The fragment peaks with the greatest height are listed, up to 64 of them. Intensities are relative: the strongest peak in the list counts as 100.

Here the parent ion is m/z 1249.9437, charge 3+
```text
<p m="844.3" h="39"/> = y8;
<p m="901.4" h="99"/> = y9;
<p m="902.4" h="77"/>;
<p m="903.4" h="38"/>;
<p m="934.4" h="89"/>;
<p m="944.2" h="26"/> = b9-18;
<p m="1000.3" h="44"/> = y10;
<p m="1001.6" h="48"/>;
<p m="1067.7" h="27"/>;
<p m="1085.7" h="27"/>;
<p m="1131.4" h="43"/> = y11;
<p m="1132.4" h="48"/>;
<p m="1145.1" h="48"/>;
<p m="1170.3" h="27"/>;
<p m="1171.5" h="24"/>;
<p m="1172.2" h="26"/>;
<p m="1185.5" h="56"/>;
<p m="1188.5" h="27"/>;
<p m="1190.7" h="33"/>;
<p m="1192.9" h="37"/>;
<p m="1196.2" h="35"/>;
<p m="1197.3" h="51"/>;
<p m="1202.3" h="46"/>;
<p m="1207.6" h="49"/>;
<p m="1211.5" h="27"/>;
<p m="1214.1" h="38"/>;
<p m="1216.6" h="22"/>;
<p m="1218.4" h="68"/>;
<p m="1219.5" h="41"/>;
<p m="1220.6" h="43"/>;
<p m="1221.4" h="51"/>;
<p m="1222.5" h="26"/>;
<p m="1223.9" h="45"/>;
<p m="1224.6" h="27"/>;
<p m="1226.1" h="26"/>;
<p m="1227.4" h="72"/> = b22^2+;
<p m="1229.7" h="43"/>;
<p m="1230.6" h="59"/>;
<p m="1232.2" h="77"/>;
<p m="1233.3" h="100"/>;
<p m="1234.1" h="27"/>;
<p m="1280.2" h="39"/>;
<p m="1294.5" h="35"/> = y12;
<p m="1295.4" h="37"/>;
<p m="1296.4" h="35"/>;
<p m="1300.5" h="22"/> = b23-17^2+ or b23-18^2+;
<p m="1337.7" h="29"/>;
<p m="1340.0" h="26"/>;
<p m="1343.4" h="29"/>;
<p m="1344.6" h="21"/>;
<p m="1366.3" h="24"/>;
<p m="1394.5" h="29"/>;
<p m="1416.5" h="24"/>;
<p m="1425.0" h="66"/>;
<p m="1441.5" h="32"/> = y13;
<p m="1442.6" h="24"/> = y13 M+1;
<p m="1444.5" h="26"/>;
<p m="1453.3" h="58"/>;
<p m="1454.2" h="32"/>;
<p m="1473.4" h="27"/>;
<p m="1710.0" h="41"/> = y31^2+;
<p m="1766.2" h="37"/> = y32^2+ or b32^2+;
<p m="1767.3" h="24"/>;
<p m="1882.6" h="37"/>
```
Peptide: ESINSFQGVLDGKYDDLPEQAFYMVGGIDEVIAK
Probability correct: 90%
Elemental formula: C168H255N39O56S
Calculated mass: 3746.8026 Da
Bonds covered: 7 of 33
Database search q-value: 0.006
Measured neutral mass: 3746.809 Da
Stretches of unproven order: E1-I3, N4-A21, G27-K34

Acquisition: Digestion protease: trypsin. Precursor fragmentation: CID. Fragment m/z values are accurate only to about 0.5.